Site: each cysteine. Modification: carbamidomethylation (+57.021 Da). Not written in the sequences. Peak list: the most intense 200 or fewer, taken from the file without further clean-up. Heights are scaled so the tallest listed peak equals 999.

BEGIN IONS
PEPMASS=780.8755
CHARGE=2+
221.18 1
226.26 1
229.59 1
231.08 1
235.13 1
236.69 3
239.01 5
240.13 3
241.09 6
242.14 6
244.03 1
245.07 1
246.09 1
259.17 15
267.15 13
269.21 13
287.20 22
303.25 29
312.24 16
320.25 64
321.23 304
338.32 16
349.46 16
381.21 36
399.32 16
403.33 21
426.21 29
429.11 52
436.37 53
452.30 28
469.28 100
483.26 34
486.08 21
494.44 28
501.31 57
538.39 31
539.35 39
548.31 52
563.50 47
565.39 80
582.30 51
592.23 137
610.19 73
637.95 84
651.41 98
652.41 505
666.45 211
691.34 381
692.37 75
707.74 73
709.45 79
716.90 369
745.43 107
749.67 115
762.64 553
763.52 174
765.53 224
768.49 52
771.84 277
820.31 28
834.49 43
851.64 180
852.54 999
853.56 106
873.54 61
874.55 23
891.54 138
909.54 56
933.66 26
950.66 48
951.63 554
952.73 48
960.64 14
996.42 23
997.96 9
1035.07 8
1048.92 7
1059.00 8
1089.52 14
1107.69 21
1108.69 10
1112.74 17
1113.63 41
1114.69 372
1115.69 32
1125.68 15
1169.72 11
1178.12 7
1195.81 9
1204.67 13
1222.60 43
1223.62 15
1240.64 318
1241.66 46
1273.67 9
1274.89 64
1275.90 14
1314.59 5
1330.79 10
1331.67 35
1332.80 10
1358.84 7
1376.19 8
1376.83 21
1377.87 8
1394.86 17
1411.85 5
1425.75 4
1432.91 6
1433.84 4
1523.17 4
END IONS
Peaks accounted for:
ion	m/z
y7	852.54
y8	951.63
y5	652.41
b7-H2O	691.34
y9	1114.69
y12^2	716.90
b12	1240.64
y2	321.23
p-H2O^2	771.84
y6	765.53
y11^2	666.45
b9-H2O	891.54
b6-H2O	592.23
y13^2	745.43
y7 isotope	853.56
y10^2	637.95
y4	565.39
b7	709.45
b7-H2O isotope	692.37
b6	610.19
b9	909.54
y3	436.37
a8	768.49
b5-H2O	429.11
y4-NH3	548.31
a6	582.30
y8 isotope	952.73
b12 isotope	1241.66
y7-H2O	834.49
b12-H2O	1222.60
y11	1331.67
y9 isotope	1115.69
y2-H2O	303.25
y8-H2O	933.66
b10	996.42
b4	287.20
b11-H2O	1107.69
b13	1376.83
b12-H2O isotope	1223.62
b11-H2O isotope	1108.69
y11 isotope	1332.80
b13 isotope	1377.87
Candidate sequences:
1. AGTGCYVSISEDK[Label:13C(6)15N(2)]R[Label:13C(6)15N(4)] - 99%
Formula: C51[13C]12H103N13[15N]6O24S | Calculated mass: 1559.7369 Da | Precursor mass error: -0.3 ppm | Cleavages seen: 13 of 13 | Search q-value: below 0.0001 | Protein match: Uncharacterized protein SAV1921 (SAV1921, Q99SW6) | Observed mass: 1559.736 Da | Order not fixed by the main ion series: none

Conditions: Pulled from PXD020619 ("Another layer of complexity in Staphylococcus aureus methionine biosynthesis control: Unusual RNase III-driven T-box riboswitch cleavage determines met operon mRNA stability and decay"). The sample derives from Staphylococcus aureus subsp. aureus str. Newman. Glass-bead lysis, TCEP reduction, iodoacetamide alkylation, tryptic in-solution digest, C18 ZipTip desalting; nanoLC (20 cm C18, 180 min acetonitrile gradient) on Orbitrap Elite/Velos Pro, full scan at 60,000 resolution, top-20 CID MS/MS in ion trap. Sample conditions: strain: Newman; material: cells; medium: chemically defined medium without methionine; treatment: methionine addition after methionine deprivation; dose: 10 mM methionine. Proteins were proteolysed with trypsin. Fragment tolerance: 0.5 m/z.